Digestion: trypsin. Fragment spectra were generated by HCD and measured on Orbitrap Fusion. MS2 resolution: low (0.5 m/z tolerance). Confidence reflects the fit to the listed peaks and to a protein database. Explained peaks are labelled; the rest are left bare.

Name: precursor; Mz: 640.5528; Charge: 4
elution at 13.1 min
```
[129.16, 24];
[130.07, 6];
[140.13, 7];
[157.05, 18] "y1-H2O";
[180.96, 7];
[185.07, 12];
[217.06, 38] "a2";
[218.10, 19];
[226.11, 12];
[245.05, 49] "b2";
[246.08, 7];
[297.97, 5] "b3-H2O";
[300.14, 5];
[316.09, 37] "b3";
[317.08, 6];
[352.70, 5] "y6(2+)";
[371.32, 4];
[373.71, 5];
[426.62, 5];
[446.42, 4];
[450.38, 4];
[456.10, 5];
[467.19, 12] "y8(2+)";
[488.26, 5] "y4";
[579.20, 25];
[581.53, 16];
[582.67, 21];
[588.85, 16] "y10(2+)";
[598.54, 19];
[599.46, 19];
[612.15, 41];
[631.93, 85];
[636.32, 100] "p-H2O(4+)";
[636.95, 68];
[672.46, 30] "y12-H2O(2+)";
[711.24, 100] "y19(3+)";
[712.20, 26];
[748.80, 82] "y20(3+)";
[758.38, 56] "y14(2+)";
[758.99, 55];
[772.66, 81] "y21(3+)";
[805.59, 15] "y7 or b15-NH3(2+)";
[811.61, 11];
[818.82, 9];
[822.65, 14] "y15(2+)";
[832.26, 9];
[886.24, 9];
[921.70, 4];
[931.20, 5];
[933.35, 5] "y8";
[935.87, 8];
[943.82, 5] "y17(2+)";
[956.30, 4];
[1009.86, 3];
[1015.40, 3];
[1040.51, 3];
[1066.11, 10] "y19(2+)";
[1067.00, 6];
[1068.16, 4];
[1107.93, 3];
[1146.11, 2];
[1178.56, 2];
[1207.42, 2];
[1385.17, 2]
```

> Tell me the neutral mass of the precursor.
2558.182 Da, obtained as 4 × (m/z − 1.00728).

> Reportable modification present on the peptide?
Nope.

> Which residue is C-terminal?
Arginine (R)

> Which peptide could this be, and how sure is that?
DEALDEENKPGGQQDKTSEQKGR 0.99

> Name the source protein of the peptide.
Microtubule-associated protein 1A (Map1a, Q9QYR6), residues 1376 to 1398.